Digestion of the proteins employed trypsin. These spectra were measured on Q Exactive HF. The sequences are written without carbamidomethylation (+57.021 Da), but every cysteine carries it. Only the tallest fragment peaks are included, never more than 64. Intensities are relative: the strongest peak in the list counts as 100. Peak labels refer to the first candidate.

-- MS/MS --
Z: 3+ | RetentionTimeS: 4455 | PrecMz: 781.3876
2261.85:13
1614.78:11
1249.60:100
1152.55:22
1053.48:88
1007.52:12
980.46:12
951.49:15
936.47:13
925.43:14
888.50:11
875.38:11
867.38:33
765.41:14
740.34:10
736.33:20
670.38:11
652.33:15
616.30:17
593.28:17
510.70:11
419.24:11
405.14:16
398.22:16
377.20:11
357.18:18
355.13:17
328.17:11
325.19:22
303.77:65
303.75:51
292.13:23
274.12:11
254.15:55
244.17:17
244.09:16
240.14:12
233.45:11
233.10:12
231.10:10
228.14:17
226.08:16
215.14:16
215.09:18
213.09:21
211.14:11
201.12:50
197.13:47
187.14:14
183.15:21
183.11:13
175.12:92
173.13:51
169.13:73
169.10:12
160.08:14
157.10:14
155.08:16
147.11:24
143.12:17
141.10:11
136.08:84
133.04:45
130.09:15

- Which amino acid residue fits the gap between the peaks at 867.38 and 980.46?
  The two peaks differ by 113.08; this matches leucine or isoleucine (L/I), residue mass 113.08.

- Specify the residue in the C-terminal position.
  R, that is, arginine.

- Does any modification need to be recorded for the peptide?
  Yes, modified as follows: oxidation on M3.

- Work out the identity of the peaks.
  1249.60 [y12]; 175.12 [y1]; 1053.48 [y10]; 254.15 [internal PVG]; 867.38 [b7]; 325.19 [internal PVGA]; 1152.55 [y11]; 736.33 [b6]; 616.30 [y12-H2O++]; 228.14 [internal VGA]; 593.28 [y5]; 405.14 [internal M[+15.9949]QE]; 925.43 [y8]; 980.46 [b8]; 377.20 [y3]; 740.34 [y6]

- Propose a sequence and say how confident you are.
  LAM[+15.9949]QEFMILPVGAANFSEAMR [probable]

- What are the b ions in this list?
  b6, b7 and b8.

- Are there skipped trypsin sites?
  The peptide contains none.